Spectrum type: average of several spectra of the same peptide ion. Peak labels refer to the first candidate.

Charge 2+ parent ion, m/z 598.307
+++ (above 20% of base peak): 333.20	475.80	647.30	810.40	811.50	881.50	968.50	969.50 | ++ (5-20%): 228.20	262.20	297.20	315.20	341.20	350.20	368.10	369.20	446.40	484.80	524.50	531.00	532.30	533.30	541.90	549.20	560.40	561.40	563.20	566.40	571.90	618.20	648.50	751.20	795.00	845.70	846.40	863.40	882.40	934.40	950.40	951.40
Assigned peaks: 262.20 y2, 333.20 y3, 446.40 y4, 560.40 y5, 647.30 y6, 810.40 y7, 881.50 y8, 968.50 y9, 484.80 y9(2+), 541.90 y10(2+), 228.20 b2, 549.20 b5, 863.40 b8, 934.40 b9, 475.80 y9-H2O(2+), 297.20 b3-H2O, 532.30 b5-NH3, 618.20 b6-H2O, 846.40 b8-NH3, 533.30 b5-NH3 M+1, 811.50 y7 M+1, 882.40 y8 M+1, 969.50 y9 M+1
Top candidate: INSAYSNIASR (prob. 0.99)
Formula: C50H82N16O18
Calculated monoisotopic mass: 1194.5993 Da
Cleavages seen: 9 of 10
Source protein: Putative alpha,alpha-trehalose-phosphate synthase [UDP-forming] 106 kDa subunit (SPAC2E11.16c, O14081)
Taxon: Schizosaccharomyces pombe
Order not shown by the fragments: S10-R11

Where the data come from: Sample organism: Schizosaccharomyces pombe. Fragmentation = CID. Fragment m/z values are accurate only to about 0.5.